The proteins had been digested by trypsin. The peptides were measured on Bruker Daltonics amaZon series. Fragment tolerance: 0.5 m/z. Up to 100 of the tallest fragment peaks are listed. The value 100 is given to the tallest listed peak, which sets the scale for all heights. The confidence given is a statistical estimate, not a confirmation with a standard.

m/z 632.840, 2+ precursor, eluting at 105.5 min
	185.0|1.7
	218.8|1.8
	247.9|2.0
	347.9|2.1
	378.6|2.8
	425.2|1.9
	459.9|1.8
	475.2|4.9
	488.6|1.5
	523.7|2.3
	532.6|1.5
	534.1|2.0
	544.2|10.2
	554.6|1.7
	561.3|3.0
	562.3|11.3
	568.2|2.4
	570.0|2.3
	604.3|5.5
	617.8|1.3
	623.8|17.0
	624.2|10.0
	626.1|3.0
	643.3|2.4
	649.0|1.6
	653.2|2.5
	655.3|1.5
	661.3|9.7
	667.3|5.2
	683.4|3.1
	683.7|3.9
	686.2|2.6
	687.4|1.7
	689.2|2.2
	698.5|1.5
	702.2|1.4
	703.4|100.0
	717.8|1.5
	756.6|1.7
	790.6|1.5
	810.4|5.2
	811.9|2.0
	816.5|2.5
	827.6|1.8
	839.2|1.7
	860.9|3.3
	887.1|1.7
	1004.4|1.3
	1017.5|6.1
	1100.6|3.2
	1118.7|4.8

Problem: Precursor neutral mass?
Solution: 1263.665 Da, obtained as 2 × (m/z − 1.00728).

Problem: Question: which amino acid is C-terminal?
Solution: K (lysine).

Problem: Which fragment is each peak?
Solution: 703.4 y6 | 623.8 p-H2O^2+ | 562.3 b5 | 544.2 b5-H2O | 661.3 b6 | 1017.5 b9 | 604.3 y5 | 475.2 y4 | 1118.7 b10 | 1100.6 b10-H2O | 816.5 y7 | 643.3 b6-H2O

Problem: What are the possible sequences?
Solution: AFETIVENITK
Estimated probability: 0.99

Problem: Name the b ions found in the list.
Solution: b5, b6, b9 and b10.

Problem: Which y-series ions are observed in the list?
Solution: y4, y5, y6 and y7.

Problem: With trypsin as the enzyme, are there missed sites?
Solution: Missed sites: 0.